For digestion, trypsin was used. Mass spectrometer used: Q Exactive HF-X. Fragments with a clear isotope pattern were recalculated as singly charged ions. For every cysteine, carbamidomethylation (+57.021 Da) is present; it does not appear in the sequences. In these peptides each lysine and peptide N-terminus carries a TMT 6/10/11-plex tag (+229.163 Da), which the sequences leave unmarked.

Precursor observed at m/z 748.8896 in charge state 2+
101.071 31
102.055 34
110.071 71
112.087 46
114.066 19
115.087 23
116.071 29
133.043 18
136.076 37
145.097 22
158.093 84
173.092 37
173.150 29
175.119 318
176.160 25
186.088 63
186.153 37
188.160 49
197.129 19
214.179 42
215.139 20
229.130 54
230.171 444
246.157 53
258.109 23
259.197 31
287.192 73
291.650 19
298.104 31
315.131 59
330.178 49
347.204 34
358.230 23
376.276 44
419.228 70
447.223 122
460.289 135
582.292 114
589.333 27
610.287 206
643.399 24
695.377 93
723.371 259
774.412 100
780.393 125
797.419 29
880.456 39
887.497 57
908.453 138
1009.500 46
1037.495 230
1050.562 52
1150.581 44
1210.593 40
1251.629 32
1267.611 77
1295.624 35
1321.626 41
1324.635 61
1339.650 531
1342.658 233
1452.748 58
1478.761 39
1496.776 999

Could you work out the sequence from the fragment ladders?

The uncharged mass of the precursor at m/z 748.8896 (2+) is 1495.765 Da.

y ions: C-terminus first, starting mass water plus a proton (19.018):
y1 175.119: +156.101 = R
y2 246.157: +71.038 = A
y3 347.204: +101.047 = T
y4 460.289: +113.085 = L/I
y5 589.333: +129.044 = E
y7 774.412: +185.079 = tentatively A + N, or G + Q, order unknown
y8 887.497: +113.085 = L/I
y9 1050.562: +163.065 = Y
y10 1210.593: +160.031 = C(+57.02)
Mass difference, last y ion to MH+: 286.18 = G with the terminal +229.16

From a start of one proton (1.007), the b ions read from the N-terminal end:
b1 287.192: +286.185 = G with the terminal +229.16
b2 447.223: +160.031 = C(+57.02)
b3 610.287: +163.064 = Y
b4 723.371: +113.084 = L/I
b5 780.393: +57.022 = G
b6 908.453: +128.060 = Q
b7 1037.495: +129.042 = E
b8 1150.581: +113.086 = L/I
b9 1251.629: +101.048 = T
Remaining mass between the last b ion and MH+ - H2O: 227.13 = tentatively A + R, or L/I + N, or Q + V, order unknown

The peptide GCYIGQELTAR is the match, with a theoretical mass of 1495.766 Da. Caveat: nothing in these steps tells L from I.

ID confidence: high
Identified fragments: 101.07 = Q immonium | 102.06 = E immonium | 112.09 = R-NH3 immonium | 133.04 = C(cam) immonium | 136.08 = Y immonium | 145.10 = int TA-CO | 158.09 = y1-NH3 | 173.09 = int TA | 175.12 = y1 | 186.09 = int GQ | 197.13 = int LT-H2O | 215.14 = int LT | 229.13 = y2-NH3 | 230.17 = intact tag | 246.16 = y2 | 258.11 = int QE | 259.20 = a1 | 287.19 = b1 | 315.13 = int GQE | 330.18 = y3-NH3 | 347.20 = y3 | 419.23 = a2 | 447.22 = b2 | 460.29 = y4 | 582.29 = a3 | 589.33 = y5 | 610.29 = b3 | 695.38 = a4 | 723.37 = b4 | 774.41 = y7 | 780.39 = b5 | 880.46 = a6 | 887.50 = y8 | 908.45 = b6 | 1009.50 = a7 | 1037.50 = b7 | 1050.56 = y9 | 1150.58 = b8 | 1210.59 = y10 | 1251.63 = b9 | 1496.78 = precursor